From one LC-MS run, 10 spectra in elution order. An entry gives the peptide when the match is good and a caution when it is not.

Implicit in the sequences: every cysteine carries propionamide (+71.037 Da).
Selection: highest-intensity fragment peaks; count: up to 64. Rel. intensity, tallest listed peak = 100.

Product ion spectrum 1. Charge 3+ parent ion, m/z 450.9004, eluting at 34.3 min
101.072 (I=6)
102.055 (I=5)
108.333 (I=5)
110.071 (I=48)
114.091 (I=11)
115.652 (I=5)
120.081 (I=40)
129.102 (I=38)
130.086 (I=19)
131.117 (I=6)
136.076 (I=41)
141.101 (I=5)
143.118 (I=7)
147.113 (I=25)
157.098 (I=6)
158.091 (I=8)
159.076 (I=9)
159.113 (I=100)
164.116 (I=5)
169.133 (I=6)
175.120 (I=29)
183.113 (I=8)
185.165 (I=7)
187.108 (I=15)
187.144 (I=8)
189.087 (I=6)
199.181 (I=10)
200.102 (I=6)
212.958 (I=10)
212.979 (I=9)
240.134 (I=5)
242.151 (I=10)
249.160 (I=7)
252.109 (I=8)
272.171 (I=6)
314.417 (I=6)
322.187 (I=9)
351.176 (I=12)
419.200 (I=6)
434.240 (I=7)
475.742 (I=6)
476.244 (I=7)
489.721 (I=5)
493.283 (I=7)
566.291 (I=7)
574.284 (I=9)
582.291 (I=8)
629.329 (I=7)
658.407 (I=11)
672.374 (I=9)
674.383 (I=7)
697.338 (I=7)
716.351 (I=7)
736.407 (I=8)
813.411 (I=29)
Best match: SVVNHPSSFFTK selected as M+1, very high, 99%
Calculated monoisotopic mass: 1348.6776 Da; Protein match: Tudor domain-containing protein 7 (TDRD7, A6QLE1)
Annotated peaks: imm H at 110.071 | imm F at 120.081 | y1-H2O at 129.102 | y1-NH3 at 130.086 | y1 at 147.113 | a2 at 159.113 | b2 at 187.108 | int. NH at 252.109 | int. VNH at 351.176 | y8++ at 475.742 | y8++ 13C at 476.244 | y10++ at 582.291 | y5 at 629.329 | y6 at 716.351 | y7 at 813.411

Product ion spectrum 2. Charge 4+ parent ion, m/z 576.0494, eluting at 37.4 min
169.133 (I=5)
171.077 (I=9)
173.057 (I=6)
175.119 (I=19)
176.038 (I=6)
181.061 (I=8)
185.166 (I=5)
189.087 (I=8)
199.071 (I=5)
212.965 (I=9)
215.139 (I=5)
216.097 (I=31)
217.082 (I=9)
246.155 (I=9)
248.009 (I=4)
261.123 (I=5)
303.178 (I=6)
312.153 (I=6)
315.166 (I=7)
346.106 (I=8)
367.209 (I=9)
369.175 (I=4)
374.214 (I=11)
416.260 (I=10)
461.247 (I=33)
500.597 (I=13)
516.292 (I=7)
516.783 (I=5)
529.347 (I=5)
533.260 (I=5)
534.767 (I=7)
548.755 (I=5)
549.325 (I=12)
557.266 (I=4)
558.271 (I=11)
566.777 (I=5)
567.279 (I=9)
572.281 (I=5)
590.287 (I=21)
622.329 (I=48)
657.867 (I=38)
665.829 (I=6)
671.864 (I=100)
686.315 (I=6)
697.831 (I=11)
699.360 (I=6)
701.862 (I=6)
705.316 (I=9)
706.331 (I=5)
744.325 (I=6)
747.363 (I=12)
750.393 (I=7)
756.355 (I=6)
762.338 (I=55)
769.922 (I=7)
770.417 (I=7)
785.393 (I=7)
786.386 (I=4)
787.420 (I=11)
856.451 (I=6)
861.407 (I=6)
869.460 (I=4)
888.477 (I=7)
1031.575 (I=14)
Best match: ALRLPNQTHPDVPVGDESQAR selected as M+1, very high, 99%
Calculated monoisotopic mass: 2299.1669 Da; Protein match: Serine--tRNA ligase, mitochondrial (SARS2, Q9N0F3)
Annotated peaks: int. GD at 173.057 | y1 at 175.119 | int. ES-CO at 189.087 | int. ES-H2O at 199.071 | int. SQ at 216.097 | int. ES at 217.082 | y2 at 246.155 | int. PDV at 312.153 | int. PVGD at 369.175 | y3 at 374.214 | y4 at 461.247 | b9++ at 516.292 | y5-H2O at 572.281 | y5 at 590.287 | b11++ at 622.329 | b12++ at 671.864 | y6 at 705.316 | y7-H2O at 744.325 | y7 at 762.338 | b14++ at 769.922 | b14++ 13C at 770.417 | y8 at 861.407 | b9 at 1031.575

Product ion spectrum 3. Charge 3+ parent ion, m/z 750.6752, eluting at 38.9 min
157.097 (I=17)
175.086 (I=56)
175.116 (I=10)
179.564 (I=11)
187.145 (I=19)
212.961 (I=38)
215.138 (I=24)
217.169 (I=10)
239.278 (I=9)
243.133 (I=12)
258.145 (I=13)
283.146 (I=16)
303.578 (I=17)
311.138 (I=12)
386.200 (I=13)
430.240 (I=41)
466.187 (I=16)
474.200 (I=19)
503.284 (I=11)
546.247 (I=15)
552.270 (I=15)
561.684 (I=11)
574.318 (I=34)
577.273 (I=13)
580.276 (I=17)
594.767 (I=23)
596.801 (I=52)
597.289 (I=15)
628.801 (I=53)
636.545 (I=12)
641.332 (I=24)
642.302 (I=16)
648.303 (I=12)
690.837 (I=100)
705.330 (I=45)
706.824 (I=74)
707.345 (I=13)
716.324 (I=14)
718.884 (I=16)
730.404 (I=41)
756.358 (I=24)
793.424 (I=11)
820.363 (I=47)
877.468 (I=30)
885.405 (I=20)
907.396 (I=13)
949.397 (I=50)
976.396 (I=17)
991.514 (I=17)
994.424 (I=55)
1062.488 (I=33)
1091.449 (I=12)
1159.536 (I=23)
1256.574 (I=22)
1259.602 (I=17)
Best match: SPW(ox)SNKYDPPLEDGAM(ox)PSAR, moderate, 70%
Annotated peaks: a2 at 157.097 | y1 at 175.116 | int. LE-CO at 215.138 | int. LE at 243.133 | y4 at 430.240 | b4 at 474.200 | b9++ at 546.247 | y5 at 577.273 | y11++ at 580.276 | b10++ at 594.767 | y12-CH4SO++ at 596.801 | y12++ at 628.801 | y7-CH4SO at 641.332 | b11-H2O++ at 642.302 | y6 at 648.303 | y7 at 705.330 | b12-H2O++ at 706.824 | b6 at 716.324 | y8-CH4SO at 756.358 | y8 at 820.363 | y9-CH4SO at 885.405 | y9 at 949.397 | b8 at 994.424 | y10 at 1062.488 | y11 at 1159.536 | y12 at 1256.574

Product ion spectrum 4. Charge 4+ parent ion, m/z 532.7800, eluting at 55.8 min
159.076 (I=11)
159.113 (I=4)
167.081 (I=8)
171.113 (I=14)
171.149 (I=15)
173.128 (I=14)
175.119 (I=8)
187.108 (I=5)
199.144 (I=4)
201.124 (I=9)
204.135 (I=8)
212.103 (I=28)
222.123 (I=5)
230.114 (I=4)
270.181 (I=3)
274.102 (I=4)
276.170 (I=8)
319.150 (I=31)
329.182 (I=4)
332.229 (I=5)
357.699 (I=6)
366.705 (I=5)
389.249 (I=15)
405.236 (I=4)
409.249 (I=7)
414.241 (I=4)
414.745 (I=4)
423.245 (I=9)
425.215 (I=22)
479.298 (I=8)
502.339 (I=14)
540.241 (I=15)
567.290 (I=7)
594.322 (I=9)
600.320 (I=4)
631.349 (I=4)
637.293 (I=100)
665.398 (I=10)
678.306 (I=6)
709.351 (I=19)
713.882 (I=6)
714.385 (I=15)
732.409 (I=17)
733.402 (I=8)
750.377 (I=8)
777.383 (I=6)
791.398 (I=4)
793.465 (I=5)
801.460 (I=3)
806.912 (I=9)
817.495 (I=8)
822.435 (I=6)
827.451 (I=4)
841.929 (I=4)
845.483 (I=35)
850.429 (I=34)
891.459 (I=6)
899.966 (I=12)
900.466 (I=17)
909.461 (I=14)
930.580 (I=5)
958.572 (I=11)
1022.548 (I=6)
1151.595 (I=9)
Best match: GTAVVSGEFKEISLDDFKGK selected as M+1, very high, 99%
Calculated monoisotopic mass: 2126.0895 Da; Protein match: Thioredoxin-dependent peroxide reductase, mitochondrial (PRDX3, P35705)
Annotated peaks: b2 at 159.076 | y2-NH3 at 187.108 | y2 at 204.135 | b3-H2O at 212.103 | b3 at 230.114 | int. AVV at 270.181 | int. SGE at 274.102 | b4 at 329.182 | y3 at 332.229 | y4 at 479.298 | y15+++ at 567.290 | y5 at 594.322 | y16+++ at 600.320 | y11-H2O++ at 631.349 | y6 at 709.351 | y12++ at 713.882 | y12++ 13C at 714.385 | y14++ at 806.912 | y7 at 822.435 | y15++ at 850.429 | y8-H2O at 891.459 | y16++ at 899.966 | y16++ 13C at 900.466 | y8 at 909.461 | y9 at 1022.548 | y10 at 1151.595

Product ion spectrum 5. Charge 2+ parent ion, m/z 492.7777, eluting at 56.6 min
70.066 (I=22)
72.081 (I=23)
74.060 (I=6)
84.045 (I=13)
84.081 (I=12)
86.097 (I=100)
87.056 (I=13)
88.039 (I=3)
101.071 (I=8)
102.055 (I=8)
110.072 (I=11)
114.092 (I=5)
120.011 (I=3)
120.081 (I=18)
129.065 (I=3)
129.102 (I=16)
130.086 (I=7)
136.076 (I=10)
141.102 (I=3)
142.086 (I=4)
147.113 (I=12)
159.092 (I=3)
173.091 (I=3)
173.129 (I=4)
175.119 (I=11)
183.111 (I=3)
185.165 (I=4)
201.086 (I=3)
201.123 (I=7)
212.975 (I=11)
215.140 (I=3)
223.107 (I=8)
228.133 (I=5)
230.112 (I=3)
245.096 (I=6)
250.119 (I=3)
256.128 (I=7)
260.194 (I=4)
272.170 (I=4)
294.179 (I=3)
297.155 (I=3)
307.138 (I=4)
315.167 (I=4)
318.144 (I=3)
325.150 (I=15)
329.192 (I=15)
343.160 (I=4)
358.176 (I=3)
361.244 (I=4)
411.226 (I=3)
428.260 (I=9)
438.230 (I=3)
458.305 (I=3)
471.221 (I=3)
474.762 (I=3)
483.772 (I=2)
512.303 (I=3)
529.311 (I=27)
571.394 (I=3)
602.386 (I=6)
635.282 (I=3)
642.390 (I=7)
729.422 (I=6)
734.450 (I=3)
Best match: (fo)-LNSLTVGPR, high, 90%
Calculated monoisotopic mass: 983.5400 Da; Precursor mass error: +0.9 ppm; Protein match: Catalase (CAT, P00432)
Annotated peaks: imm P at 70.066 | imm V at 72.081 | imm T at 74.060 | imm L/I at 86.097 | imm N at 87.056 | a1 at 114.092 | b1 at 142.086 | int. SL-CO at 173.129 | y1 at 175.119 | int. SL-H2O at 183.111 | int. SL at 201.123 | int. LT at 215.140 | a2 at 228.133 | b2 at 256.128 | y2 at 272.170 | a3 at 315.167 | b3-H2O at 325.150 | y3 at 329.192 | b3 at 343.160 | y4 at 428.260 | b4-H2O at 438.230 | p-H2O++ at 483.772 | y5 at 529.311 | y6 at 642.390 | y7 at 729.422

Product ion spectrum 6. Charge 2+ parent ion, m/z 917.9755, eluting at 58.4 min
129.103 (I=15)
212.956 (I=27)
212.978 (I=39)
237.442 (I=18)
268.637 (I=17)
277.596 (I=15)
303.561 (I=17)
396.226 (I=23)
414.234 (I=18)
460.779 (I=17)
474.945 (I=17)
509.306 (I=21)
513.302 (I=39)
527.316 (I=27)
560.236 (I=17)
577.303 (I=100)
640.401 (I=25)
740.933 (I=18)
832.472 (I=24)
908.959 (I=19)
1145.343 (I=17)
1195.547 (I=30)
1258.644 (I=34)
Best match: (fo)-KGSLLIDSSTIDPM(ox)VSK, very low, 35% / KGS(fo)LLIDSSTIDPM(ox)VSK, very low, 5%
Annotated peaks (first sequence): a1 at 129.103 | b4-H2O at 396.226 | b4 at 414.234 | b5-H2O at 509.306 | y5-CH4SO at 513.302 | b5 at 527.316 | y5 at 577.303 | b6 at 640.401 | p-H2O++ at 908.959 | y11 at 1195.547 | b12 at 1258.644

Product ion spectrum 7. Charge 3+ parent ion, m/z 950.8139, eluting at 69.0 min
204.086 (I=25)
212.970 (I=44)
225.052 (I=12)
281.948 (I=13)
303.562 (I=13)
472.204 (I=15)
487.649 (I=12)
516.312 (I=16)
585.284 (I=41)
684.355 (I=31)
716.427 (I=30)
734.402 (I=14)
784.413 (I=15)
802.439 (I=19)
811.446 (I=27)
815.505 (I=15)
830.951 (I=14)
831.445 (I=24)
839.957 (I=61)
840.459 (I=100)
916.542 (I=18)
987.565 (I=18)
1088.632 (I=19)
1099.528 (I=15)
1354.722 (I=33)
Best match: no peptide assigned

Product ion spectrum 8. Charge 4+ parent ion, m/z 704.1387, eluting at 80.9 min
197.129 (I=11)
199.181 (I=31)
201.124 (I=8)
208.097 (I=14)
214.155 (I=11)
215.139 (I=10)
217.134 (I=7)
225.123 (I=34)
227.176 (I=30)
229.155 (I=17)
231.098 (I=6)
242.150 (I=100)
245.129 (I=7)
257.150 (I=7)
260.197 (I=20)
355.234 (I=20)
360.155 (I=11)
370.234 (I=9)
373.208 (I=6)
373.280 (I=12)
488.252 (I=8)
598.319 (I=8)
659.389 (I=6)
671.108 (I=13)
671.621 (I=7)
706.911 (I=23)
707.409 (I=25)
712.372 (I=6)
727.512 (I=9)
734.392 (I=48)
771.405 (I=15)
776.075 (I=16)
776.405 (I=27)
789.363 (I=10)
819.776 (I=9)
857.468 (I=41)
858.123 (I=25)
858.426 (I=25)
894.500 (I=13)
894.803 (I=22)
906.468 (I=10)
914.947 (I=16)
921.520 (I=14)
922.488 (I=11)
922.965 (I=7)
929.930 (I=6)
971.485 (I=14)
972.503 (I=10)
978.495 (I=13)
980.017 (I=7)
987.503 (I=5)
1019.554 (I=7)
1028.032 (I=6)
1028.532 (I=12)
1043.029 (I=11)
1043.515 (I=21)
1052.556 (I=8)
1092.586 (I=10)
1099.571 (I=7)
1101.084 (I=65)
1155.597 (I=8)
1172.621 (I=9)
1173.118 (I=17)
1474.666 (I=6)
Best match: LQLLELFDKWDGRDLEDLQILIK, low, 40%
Annotated peaks: a2 at 214.155 | b2-NH3 at 225.123 | b2 at 242.150 | y2 at 260.197 | b3 at 355.234 | y3 at 373.280 | y12++ at 706.911 | y12++ 13C at 707.409 | y6 at 727.512 | y14++ at 857.468 | y21+++ at 858.123 | y15++ at 921.520 | y17++ at 1052.556 | b19-H2O++ at 1155.597

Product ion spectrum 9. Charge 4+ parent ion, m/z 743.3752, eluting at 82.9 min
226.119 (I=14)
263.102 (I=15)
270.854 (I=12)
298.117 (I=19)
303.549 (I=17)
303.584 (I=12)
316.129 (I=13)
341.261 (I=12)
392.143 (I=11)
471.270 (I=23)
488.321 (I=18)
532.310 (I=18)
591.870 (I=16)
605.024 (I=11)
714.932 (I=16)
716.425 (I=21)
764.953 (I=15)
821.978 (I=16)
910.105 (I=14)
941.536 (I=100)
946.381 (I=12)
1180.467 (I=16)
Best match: EWETQNFDFEDVFVKIPQAIAQVSK selected as M+2, high, 85%
Calculated monoisotopic mass: 2967.4654 Da; Protein match: NADH dehydrogenase [ubiquinone] 1 alpha subcomplex subunit 9, mitochondrial (NDUFA9, P34943)
Annotated peaks: int. PQ at 226.119 | int. FD at 263.102 | b2-H2O at 298.117 | b2 at 316.129 | int. DFE at 392.143 | y9++ at 471.270 | int. FVKI at 488.321 | y5 at 532.310 | y11++ at 591.870 | y13++ at 714.932 | y7 at 716.425 | y15++ at 821.978 | y9 at 941.536 | b9-NH3 at 1180.467

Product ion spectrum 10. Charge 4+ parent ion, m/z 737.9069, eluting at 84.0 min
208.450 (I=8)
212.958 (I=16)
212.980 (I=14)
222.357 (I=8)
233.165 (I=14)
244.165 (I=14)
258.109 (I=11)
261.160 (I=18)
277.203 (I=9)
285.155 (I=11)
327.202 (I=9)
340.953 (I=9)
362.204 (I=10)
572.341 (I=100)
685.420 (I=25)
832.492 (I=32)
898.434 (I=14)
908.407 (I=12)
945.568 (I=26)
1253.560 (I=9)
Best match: FTAPSM(ox)ASVLEQLNVINGILFIPLSQK selected as M+2, low, 50% / FTAPSM(ox)ASVLEQLNVIN(deam)GILFIPLSQK selected as M+1, very low, 5%
Annotated peaks (first sequence): int. LF-CO at 233.165 | int. EQ at 258.109 | int. LF at 261.160 | int. ING at 285.155 | int. LNV at 327.202 | y3 at 362.204 | y5 at 572.341 | y6 at 685.420 | y7 at 832.492 | b9 at 908.407 | y8 at 945.568

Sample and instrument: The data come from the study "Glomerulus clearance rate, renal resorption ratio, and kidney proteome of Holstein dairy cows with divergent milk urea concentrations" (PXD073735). Origin (species): Bos taurus. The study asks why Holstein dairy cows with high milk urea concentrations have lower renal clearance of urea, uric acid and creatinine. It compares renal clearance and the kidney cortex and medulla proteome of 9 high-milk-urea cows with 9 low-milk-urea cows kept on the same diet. Conditions of this sample: strain: German Holstein; material: kidney cortex and medulla; medium: total mixed ration, 15% crude protein. The protease used was trypsin. The spectra were recorded on Q Exactive HF.